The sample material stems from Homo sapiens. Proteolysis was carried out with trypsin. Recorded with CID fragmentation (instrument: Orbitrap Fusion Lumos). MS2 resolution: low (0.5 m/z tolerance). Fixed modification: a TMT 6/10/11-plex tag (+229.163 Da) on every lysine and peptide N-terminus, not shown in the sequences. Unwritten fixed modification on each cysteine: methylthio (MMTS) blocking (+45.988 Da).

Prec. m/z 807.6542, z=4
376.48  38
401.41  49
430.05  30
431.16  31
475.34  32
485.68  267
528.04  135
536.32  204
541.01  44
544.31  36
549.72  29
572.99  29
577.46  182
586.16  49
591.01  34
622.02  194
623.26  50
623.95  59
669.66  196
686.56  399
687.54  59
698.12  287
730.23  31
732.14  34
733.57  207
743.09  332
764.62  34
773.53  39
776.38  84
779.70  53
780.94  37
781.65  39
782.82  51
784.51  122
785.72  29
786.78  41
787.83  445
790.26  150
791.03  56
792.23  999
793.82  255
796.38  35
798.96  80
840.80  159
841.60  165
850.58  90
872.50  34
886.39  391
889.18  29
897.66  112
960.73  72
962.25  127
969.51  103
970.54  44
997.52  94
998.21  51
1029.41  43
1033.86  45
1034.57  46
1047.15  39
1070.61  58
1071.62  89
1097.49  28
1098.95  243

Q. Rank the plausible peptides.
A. AYHEQLTVAEITNACFEPANQM(ox)VK - 0.99

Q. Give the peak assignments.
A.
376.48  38 unknown
401.41  49 unknown
430.05  30 unknown
431.16  31 unknown
475.34  32 y2
485.68  267 unknown
528.04  135 unknown
536.32  204 unknown
541.01  44 unknown
544.31  36 unknown
549.72  29 unknown
572.99  29 unknown
577.46  182 unknown
586.16  49 unknown
591.01  34 unknown
622.02  194 b9(2+)
623.26  50 unknown
623.95  59 unknown
669.66  196 unknown
686.56  399 b10(2+)
687.54  59 unknown
698.12  287 unknown
730.23  31 b4
732.14  34 unknown
733.57  207 unknown
743.09  332 b11(2+)
764.62  34 unknown
773.53  39 unknown
776.38  84 unknown
779.70  53 unknown
780.94  37 unknown
781.65  39 unknown
782.82  51 unknown
784.51  122 b12-H2O(2+)
785.72  29 unknown
786.78  41 unknown
787.83  445 unknown
790.26  150 unknown
791.03  56 unknown
792.23  999 unknown
793.82  255 b12(2+)
796.38  35 unknown
798.96  80 unknown
840.80  159 unknown
841.60  165 b13-H2O(2+) or b5-NH3
850.58  90 b13(2+)
872.50  34 y13(2+)
886.39  391 b14(2+)
889.18  29 unknown
897.66  112 unknown
960.73  72 unknown
962.25  127 unknown
969.51  103 unknown
970.54  44 unknown
997.52  94 unknown
998.21  51 unknown
1029.41  43 unknown
1033.86  45 unknown
1034.57  46 unknown
1047.15  39 unknown
1070.61  58 unknown
1071.62  89 unknown
1097.49  28 unknown
1098.95  243 b17(2+)

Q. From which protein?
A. Tubulin alpha-1C chain (TUBA1C, Q9BQE3), residues 281 to 304.

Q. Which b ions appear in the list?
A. b4, b9, b10, b11, b12, b13, b14 and b17.

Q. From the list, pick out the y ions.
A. y2 and y13.